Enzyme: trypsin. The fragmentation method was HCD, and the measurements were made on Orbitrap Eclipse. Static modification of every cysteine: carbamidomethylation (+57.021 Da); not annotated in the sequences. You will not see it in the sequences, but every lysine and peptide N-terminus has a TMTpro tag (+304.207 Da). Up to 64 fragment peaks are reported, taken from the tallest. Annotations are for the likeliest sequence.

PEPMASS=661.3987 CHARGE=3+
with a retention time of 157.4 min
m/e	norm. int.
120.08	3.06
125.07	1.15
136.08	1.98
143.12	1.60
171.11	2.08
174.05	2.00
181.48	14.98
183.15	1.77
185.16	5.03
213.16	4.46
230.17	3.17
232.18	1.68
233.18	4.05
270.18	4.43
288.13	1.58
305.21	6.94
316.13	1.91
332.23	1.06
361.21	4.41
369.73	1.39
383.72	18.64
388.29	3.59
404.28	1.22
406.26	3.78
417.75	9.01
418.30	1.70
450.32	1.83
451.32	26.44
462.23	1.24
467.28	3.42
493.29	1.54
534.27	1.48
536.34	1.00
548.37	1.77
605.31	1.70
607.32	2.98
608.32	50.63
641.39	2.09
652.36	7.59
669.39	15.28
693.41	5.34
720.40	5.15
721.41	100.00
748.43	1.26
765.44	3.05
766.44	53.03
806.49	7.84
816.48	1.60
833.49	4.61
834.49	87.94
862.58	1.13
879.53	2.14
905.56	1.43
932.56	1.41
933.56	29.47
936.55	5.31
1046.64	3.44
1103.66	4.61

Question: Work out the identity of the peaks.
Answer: 451.32 y_1 | 669.39 y_2 | 766.44 y_3 | 383.72 y_3++ | 879.53 y_4 | 936.55 y_5 | 406.26 b_1 | 493.29 b_2 | 608.32 b_3 | 721.41 b_4 | 834.49 b_5 | 933.56 b_6 | 1046.64 b_7 | 1103.66 b_8 | 652.36 y_2-NH3 | 748.43 y_3-H2O | 816.48 b_5-H2O | 693.41 a_4 | 806.49 a_5 | 905.56 a_6 | 143.12 int. LG-CO | 171.11 int. LG | 185.16 int. IV-CO | 213.16 int. IV | 270.18 int. VLG | 288.13 int. PW(+31.99)-CO | 316.13 int. PW(+31.99) | 305.21 cleaved tag

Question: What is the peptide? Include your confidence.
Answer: {"TSDLIVLGLPW(+31.99)K": "90%"}

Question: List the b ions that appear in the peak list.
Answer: b1, b2, b3, b4, b5, b6, b7 and b8.